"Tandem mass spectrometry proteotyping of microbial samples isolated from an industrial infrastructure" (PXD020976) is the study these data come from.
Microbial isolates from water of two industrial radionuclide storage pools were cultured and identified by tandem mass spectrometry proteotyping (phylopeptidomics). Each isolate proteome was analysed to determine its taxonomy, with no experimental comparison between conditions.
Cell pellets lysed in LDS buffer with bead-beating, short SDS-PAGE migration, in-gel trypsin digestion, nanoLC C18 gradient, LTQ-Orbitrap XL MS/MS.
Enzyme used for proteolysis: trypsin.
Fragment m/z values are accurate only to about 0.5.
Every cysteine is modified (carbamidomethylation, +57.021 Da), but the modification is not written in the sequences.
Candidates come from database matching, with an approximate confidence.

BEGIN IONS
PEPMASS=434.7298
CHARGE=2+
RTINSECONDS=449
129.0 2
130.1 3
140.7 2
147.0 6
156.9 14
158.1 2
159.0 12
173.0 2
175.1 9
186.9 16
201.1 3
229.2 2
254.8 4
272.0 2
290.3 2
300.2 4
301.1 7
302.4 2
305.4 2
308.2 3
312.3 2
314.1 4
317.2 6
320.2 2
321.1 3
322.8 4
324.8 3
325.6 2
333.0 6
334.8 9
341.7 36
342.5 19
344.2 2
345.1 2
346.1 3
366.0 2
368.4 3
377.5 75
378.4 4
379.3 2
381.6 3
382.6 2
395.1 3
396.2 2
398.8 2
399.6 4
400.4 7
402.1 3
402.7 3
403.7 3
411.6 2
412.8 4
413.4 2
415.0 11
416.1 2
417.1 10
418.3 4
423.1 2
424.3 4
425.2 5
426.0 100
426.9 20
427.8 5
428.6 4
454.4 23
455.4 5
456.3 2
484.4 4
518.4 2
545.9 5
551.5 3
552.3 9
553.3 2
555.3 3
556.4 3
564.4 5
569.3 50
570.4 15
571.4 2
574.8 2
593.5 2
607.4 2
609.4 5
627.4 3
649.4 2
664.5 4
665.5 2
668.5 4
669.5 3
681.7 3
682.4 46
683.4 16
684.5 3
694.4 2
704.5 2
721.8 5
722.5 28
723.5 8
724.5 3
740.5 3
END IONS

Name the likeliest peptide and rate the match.
DALDHGIK, 99%

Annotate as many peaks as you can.
147.0 -> y1; 317.2 -> y3; 454.4 -> y4; 569.3 -> y5; 682.4 -> y6; 341.7 -> y6^2; 377.5 -> y7^2; 186.9 -> b2; 415.0 -> b4; 552.3 -> b5; 609.4 -> b6; 722.5 -> b7; 159.0 -> a2; 426.0 -> prec-H2O^2; 416.1 -> b4 13C; 455.4 -> y4 13C; 553.3 -> b5 13C; 570.4 -> y5 13C; 683.4 -> y6 13C; 723.5 -> b7 13C

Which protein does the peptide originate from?
Aconitate hydratase, mitochondrial (LEL_01456, A0A168KMZ8, Akanthomyces lecanii), residues 409 to 416.

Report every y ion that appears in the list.
y1, y3, y4, y5, y6 and y7.

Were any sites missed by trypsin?
It has none.